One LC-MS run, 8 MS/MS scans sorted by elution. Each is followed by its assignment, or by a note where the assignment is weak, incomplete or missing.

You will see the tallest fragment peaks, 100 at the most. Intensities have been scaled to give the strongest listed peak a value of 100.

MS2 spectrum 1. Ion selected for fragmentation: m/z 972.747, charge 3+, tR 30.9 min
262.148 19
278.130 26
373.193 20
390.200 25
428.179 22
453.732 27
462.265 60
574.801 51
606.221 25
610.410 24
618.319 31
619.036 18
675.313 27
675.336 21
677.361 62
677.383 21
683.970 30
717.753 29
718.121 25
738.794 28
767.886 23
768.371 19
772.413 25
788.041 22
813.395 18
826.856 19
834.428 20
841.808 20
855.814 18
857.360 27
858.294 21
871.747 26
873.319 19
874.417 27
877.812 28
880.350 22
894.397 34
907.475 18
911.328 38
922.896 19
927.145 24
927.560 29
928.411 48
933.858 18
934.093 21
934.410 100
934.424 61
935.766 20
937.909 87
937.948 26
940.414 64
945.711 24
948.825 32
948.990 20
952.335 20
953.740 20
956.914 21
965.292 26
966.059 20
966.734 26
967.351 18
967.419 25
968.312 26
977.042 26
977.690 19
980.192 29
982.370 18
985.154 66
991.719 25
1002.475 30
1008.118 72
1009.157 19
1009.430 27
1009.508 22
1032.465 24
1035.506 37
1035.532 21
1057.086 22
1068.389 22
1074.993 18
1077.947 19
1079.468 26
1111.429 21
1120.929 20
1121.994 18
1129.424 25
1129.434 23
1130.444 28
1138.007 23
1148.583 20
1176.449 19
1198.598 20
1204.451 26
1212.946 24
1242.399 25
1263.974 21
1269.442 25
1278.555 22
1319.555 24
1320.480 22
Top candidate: S(ph)QSSEGVSSLSSS(ph)PSNSLETQSQSLSR, probability 20%; or S(ph)QSS(ph)EGVSSLSSSPSNSLETQSQSLSR, probability 10%; or S(ph)QS(ph)SEGVSSLSSSPSNSLETQSQSLSR, probability 5%; or S(ph)QSSEGVS(ph)SLSSSPSNSLETQSQSLSR, probability 5%
The peaks do not settle the modification site.
Neutral mass: 2915.219 Da
Marked peaks (first sequence): y2 = 262.148, y4 = 462.265, y6 = 677.361, y8²⁺ = 453.732, y9 = 1035.506, y10 = 1148.583, y10²⁺ = 574.801, y11²⁺ = 618.319, y12²⁺ = 675.336, y16²⁺ = 894.397, y17²⁺ = 937.909, b11 = 1129.434, y21-H2O²⁺ = 1121.994, b9-H2O = 911.328, b11-H2O = 1111.429, parent-H2O³⁺ = 966.734, b11 iso1 = 1130.444

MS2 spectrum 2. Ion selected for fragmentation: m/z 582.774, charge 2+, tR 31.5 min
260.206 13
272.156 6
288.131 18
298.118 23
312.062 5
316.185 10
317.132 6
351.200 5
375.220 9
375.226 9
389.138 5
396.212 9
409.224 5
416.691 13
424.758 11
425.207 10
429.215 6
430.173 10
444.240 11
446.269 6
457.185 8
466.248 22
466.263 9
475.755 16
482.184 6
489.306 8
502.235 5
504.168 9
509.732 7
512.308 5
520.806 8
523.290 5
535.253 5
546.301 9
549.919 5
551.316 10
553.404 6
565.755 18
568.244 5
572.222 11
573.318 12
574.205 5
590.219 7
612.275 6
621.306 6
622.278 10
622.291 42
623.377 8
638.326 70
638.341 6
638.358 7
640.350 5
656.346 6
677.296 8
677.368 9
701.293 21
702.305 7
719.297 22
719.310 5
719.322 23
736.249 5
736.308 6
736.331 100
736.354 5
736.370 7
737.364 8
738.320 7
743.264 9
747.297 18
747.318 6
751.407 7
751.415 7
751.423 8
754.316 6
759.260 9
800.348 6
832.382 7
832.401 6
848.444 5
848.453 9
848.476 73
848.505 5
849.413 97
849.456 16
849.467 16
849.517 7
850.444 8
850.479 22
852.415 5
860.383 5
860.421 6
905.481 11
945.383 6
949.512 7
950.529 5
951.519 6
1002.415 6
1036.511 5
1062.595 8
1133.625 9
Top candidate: EWLNSC(cam)DLK, probability 99%
Explained intensity: 30% | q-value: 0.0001 | Neutral mass: 1163.533 Da | Order taken from the database: E1-W2, D7-K9
Marked peaks: y3 = 375.226, y4 = 535.253, y5 = 622.291, y6 = 736.331, y7 = 849.413, y7²⁺ = 425.207, b3 = 429.215, y6-NH3 = 719.297, y7-NH3 = 832.382, y7-NH3²⁺ = 416.691, y8-NH3²⁺ = 509.732, b2-H2O = 298.118, b5-H2O = 612.275, a2 = 288.131
Likely interfering peptide: TLTPISAAYAR, 2+, precursor 582.32. Ions: b3 = 316.185, y6 = 638.326, y7 = 751.415, y9 = 949.512, y10 = 1062.595

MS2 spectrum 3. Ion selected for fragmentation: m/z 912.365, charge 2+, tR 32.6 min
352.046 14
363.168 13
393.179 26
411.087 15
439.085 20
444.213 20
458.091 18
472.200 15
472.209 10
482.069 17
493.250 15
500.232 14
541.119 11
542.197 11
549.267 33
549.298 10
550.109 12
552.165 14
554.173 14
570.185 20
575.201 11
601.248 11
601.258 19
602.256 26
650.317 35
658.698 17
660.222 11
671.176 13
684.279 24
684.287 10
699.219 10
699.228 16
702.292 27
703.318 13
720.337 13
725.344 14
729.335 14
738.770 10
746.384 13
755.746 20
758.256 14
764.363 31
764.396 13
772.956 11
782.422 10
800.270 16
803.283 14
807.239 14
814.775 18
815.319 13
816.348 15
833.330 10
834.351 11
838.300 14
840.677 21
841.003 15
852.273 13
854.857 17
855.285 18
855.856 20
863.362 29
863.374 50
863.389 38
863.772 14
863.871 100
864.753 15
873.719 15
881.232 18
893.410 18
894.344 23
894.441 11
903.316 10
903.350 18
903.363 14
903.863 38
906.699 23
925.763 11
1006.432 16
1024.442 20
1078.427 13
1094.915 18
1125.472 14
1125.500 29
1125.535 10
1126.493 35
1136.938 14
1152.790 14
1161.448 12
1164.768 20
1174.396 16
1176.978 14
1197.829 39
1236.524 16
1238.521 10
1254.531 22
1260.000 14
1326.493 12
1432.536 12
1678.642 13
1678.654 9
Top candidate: S(ph)DSSLETMENTGVMDK, probability 45%; or SDSS(ph)LETMENTGVMDK, probability 30%; or SDS(ph)SLETMENTGVMDK, probability 25%
The peaks do not settle the modification site.
Neutral mass: 1822.715 Da
Marked peaks (first sequence): y3 = 393.179, y5 = 549.267, y6 = 650.317, y7 = 764.363, y8 = 893.410, y9 = 1024.442, y10 = 1125.500, y11 = 1254.531, b5 = 570.185, b6 = 699.228, b7 = 800.270, b10 = 1174.396, y9-H2O = 1006.432, y11-H2O = 1236.524, b4-H2O = 439.085, b5-H3PO4 = 472.200, b5-H2O = 552.165, b6-H3PO4 = 601.248, b7-H3PO4 = 702.292, b8-H3PO4 = 833.330, parent-H3PO4²⁺ = 863.374, parent-H2O²⁺ = 903.350, parent-H3PO4²⁺ iso1 = 863.871

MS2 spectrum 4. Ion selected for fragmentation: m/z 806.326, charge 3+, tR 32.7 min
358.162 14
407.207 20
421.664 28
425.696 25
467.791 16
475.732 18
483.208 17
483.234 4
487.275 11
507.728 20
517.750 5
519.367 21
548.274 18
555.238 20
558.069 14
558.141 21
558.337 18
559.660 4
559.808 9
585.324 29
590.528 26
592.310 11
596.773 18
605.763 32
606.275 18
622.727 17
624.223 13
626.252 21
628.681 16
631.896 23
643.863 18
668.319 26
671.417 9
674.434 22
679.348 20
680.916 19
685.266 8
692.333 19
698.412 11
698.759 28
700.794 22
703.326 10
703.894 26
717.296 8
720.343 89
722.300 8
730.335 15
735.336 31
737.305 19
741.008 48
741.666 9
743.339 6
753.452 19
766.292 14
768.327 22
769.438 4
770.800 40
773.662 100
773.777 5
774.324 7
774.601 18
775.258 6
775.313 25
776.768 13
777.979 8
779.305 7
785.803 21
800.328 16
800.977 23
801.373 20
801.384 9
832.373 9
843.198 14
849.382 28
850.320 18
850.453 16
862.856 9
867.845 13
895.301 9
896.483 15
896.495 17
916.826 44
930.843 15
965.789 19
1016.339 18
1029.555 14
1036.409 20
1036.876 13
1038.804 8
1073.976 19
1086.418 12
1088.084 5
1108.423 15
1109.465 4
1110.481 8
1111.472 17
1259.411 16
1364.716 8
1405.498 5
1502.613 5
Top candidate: KDIEVLS(ph)EDTDY(ph)EEDEVTK, probability 75%; or KDIEVLS(ph)EDT(ph)DYEEDEVTK, probability 25%
The peaks do not settle the modification site.
Neutral mass: 2415.956 Da
Marked peaks (first sequence): y6 = 720.343, y7 = 849.382, y12²⁺ = 776.768, y14²⁺ = 916.826, b5 = 585.324, b6 = 698.412, b9 = 1109.465, b9²⁺ = 555.238, b10²⁺ = 605.763, y6-NH3 = 703.326, y7-NH3 = 832.373, y11-H2O = 1405.498, y14-H3PO4²⁺ = 867.845, b8-H3PO4 = 896.483, b17-H3PO4²⁺ = 1036.409, parent-H3PO4³⁺ = 773.662, parent-H2O³⁺ = 800.328, int(DIE) = 358.162

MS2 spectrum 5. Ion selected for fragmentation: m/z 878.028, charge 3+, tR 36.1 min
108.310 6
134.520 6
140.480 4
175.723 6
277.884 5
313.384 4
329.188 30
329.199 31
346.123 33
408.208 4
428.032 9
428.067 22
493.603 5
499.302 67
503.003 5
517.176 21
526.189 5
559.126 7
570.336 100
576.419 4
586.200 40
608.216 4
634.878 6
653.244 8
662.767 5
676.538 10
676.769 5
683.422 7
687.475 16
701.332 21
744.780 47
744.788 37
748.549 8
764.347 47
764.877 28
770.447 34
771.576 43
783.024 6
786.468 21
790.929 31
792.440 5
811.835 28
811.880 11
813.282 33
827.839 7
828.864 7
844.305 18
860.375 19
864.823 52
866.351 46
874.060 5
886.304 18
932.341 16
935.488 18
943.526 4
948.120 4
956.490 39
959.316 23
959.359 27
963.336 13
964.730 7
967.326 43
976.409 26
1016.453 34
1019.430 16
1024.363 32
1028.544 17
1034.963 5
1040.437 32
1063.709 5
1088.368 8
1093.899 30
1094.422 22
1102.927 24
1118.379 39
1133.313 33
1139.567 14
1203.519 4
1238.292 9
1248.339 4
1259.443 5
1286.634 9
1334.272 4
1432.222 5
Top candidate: IMEETS(ph)GMEEEEEEESIAAVPGR, probability 60%; or IMEET(ph)SGMEEEEEEESIAAVPGR, probability 30%
The peaks do not settle the modification site.
Neutral mass: 2631.062 Da
Marked peaks (first sequence): y3 = 329.188, y5 = 499.302, y6 = 570.336, y7 = 683.422, y8 = 770.447, y10 = 1028.544, y12 = 1286.634, b8 = 959.316, b9 = 1088.368, y11-H2O = 1139.567, y14-NH3²⁺ = 764.347, y15-NH3²⁺ = 828.864, y19-H3PO4²⁺ = 1016.453, int(EES) = 346.123, int(EEEE) = 517.176

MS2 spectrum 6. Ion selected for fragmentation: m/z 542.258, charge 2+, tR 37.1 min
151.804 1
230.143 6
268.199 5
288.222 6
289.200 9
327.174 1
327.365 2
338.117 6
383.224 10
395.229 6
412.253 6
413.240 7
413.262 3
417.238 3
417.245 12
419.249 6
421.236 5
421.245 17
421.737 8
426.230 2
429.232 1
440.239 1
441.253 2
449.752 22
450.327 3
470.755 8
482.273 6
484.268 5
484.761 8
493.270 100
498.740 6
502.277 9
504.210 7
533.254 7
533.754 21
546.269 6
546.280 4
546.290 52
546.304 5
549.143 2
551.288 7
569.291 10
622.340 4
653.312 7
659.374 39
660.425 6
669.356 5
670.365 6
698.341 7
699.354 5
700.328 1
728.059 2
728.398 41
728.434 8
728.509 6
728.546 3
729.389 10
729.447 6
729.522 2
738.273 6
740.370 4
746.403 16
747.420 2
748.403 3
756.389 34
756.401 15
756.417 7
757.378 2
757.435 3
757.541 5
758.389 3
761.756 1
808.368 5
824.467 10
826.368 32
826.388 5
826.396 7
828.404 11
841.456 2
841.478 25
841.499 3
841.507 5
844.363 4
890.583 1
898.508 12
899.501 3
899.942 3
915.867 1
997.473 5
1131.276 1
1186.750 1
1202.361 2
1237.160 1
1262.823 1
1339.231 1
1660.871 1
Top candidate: SGLS(ph)LEELR, probability 98%
Explained intensity: 46% | Neutral mass: 1082.501 Da | Order taken from the database: G2-L3, E7-R9
Marked peaks: y3 = 417.245, y4 = 546.290, y5 = 659.374, y6 = 826.368, y8²⁺ = 498.740, y6-H3PO4 = 728.398, y7-H3PO4 = 841.478, y7-H3PO4²⁺ = 421.245, y8-H3PO4²⁺ = 449.752, b6-H3PO4 = 569.291, b7-H3PO4 = 698.341, parent-H3PO4²⁺ = 493.270, parent-H2O²⁺ = 533.254

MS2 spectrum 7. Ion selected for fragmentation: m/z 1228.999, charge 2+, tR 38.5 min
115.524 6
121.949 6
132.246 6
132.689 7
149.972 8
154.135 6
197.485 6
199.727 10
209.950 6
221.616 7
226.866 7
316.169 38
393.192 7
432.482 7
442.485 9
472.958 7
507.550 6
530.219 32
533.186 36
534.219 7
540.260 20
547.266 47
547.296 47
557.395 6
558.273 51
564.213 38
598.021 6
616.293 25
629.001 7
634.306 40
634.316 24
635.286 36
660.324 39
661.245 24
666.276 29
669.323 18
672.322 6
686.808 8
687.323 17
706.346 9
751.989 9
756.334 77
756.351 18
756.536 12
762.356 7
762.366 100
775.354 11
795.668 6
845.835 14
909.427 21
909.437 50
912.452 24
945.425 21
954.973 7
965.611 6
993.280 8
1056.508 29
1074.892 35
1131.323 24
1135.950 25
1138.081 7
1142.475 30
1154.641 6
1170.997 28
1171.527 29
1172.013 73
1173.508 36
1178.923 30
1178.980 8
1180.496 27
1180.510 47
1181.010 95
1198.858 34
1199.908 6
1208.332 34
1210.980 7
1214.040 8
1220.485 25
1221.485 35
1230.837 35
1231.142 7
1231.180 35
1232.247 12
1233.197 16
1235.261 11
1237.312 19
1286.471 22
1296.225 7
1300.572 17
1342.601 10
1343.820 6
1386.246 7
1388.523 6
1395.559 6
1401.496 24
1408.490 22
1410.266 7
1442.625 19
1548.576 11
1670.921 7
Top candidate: SVELEES(ph)STDEDFFQSSTDPK, probability 45%; or SVELEESS(ph)TDEDFFQSSTDPK, probability 35%; or SVELEESST(ph)DEDFFQSSTDPK, probability 20%
The peaks do not settle the modification site.
Neutral mass: 2455.983 Da
Marked peaks (first sequence): y5 = 547.266, y6 = 634.306, y7 = 762.366, y8 = 909.427, y9 = 1056.508, y10 = 1171.527, y11 = 1300.572, y19²⁺ = 1135.950, b5 = 558.273, b6 = 687.323, b11 = 1286.471, b12 = 1401.496, b13 = 1548.576, y6-H2O = 616.293, b5-H2O = 540.260, b7-H3PO4 = 756.334, parent-NH3²⁺ = 1220.485

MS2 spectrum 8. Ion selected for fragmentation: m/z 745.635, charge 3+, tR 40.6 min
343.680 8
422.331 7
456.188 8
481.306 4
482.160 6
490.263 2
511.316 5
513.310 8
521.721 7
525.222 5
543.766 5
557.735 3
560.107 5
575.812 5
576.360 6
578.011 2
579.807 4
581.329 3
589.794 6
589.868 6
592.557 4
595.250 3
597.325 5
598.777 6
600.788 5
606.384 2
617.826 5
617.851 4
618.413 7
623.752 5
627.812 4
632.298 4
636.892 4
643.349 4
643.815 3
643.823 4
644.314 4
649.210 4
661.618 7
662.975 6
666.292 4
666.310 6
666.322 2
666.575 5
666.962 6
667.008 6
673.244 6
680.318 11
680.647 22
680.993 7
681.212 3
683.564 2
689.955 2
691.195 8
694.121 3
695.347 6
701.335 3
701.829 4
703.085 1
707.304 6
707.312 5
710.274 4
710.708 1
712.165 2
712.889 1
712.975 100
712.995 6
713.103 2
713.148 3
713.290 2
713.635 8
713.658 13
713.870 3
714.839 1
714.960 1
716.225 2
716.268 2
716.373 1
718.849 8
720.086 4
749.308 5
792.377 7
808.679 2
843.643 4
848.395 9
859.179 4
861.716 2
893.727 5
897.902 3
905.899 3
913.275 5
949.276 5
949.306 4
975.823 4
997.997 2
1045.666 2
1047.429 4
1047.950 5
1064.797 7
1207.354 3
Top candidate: AS(ph)WES(ph)LDEEWRAPQAGSR, probability 85%
Explained intensity: 26% | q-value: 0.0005 | Neutral mass: 2233.883 Da | Order taken from the database: A1-S2, E4-L6, W10-R11, A12-R18
Marked peaks: y7²⁺ = 343.680, y11²⁺ = 643.815, y12²⁺ = 701.335, y15²⁺ = 905.899, y16³⁺ = 666.292, b7 = 949.276, b9 = 1207.354, y14-H3PO4²⁺ = 792.377, b4-H3PO4 = 456.188, parent-H3PO4³⁺ = 712.975

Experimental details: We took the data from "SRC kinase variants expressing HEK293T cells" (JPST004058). The sample was obtained from Homo sapiens. Recorded for this sample: strain: HEK293T; material: cell lysate; extract: TiO2 phosphopeptide enrichment; genotype: GFP only (control). Cleavage enzyme: trypsin.